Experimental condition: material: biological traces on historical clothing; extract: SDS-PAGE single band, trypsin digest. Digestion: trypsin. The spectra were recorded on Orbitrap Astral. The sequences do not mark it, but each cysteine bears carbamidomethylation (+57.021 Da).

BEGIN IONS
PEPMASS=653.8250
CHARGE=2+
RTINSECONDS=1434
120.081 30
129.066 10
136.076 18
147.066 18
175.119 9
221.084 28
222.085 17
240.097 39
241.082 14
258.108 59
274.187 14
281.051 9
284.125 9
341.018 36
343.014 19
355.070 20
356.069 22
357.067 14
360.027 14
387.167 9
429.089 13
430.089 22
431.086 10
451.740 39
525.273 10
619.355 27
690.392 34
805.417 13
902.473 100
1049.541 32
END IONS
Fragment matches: imm(F) = 120.081; imm(Y) = 136.076; y1 = 175.119; b2-H2O = 240.097; b2-NH3 = 241.082; b2 = 258.108; int. PDA = 284.125; b3-H2O = 387.167; y8^2+ = 451.740; y9^2+ = 525.273; y5 = 619.355; y6 = 690.392; y7 = 805.417; y8 = 902.473; y9 = 1049.541
Candidate: EQFPDAPYIAR [99%]
Formula: C60H87N15O18
Monoisotopic mass: 1305.6354 Da
Precursor error: +0.1 ppm
Explained intensity: 62%
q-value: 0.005
Measured neutral mass: 1305.635 Da
Residues whose order the peaks leave open: E1-Q2, P7-A10